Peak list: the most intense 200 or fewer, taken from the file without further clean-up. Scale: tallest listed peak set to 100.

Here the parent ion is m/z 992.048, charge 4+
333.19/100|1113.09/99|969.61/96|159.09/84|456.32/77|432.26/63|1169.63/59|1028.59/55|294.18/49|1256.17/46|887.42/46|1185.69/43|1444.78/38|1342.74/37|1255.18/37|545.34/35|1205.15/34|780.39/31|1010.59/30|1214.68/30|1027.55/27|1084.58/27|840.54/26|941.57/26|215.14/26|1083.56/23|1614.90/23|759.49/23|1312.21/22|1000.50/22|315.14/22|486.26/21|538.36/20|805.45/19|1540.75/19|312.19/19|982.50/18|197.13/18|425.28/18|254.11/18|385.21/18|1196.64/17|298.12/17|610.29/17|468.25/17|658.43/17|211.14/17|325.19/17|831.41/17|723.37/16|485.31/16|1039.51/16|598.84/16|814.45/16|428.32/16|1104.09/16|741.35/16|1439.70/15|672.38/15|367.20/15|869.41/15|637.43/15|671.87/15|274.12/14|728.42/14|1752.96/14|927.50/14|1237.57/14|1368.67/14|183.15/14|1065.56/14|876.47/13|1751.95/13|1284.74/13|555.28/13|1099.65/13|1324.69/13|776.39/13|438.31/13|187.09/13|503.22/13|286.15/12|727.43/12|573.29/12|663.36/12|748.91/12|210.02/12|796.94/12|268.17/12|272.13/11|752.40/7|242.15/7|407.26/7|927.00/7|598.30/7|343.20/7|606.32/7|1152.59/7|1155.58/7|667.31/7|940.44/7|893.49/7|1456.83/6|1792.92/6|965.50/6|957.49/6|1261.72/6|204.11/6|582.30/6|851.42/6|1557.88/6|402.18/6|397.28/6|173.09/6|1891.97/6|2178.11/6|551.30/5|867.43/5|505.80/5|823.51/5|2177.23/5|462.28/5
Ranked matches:
1. KITLPSSITSWQITAIGLSNTHGIC(+57.02)VSEPLTLIVWK via the M+1 peak, very likely
Backbone bonds with an ion: 23 of 35
Precursor neutral mass: 3964.163 Da (M+1 peak)
Stretches of unproven order: K1-L4, P5-S7, T14-A15, I16-L18, S19-N20, S27-E28, P29-L30, W35-K36
Matched peaks:
- 333.19: y2
- 432.26: y3
- 545.34: y4
- 658.43: y5
- 759.49: y6
- 969.61: y8
- 485.31: y8^2
- 1185.69: y10
- 1284.74: y11
- 1444.78: y12
- 1557.88: y13
- 1614.90: y14
- 1751.95: y15
- 876.47: y15^2
- 927.00: y16^2
- 1027.55: y18^2
- 1255.18: y23^2
- 456.32: b4
- 727.43: b7
- 840.54: b8
- 941.57: b9
- 1028.59: b10
- 1214.68: b11
- 1342.74: b12
- 671.87: b12^2
- 728.42: b13^2
- 814.45: b15^2
- 1104.09: y20-NH3^2
- 438.31: b4-H2O
- 312.19: b6-NH3^2
- 462.28: b9-H2O^2
- 1010.59: b10-H2O
- 505.80: b10-H2O^2
- 1196.64: b11-H2O
- 598.84: b11-H2O^2
- 663.36: b12-NH3^2
- 805.45: b15-H2O^2
- 428.32: a4
- 173.09: internal-TA
- 183.15: internal-LP-CO
- 197.13: internal-IT-H2O
- 211.14: internal-LP
- 215.14: internal-IT
- 242.15: internal-QI
- 254.11: internal-PSS-H2O
- 272.13: internal-PSS
- 274.12: internal-SW
- 286.15: internal-VW
- 315.14: internal-WQ
- 325.19: internal-QIT-H2O
- 343.20: internal-QIT
- 385.21: internal-LPSS
- 402.18: internal-SWQ
- 425.28: internal-ITLP
- 486.26: internal-PSSIT
- 503.22: internal-TSWQ
- 538.36: internal-PLTLI
- 573.29: internal-PSSITS
- 637.43: internal-PLTLIV
- 159.09: immonium W
- 672.38: b12^2 iso1
- 927.50: y16^2 iso1
- 1752.96: y15 iso1

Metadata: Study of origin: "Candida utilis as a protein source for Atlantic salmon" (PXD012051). Sample from Salmo salar. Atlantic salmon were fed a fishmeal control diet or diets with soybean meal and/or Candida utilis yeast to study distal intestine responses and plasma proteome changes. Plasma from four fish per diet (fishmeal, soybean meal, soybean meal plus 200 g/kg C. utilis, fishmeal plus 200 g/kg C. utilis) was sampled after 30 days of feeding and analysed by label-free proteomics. Peptides were generated by digestion with trypsin. Data were collected on Q Exactive.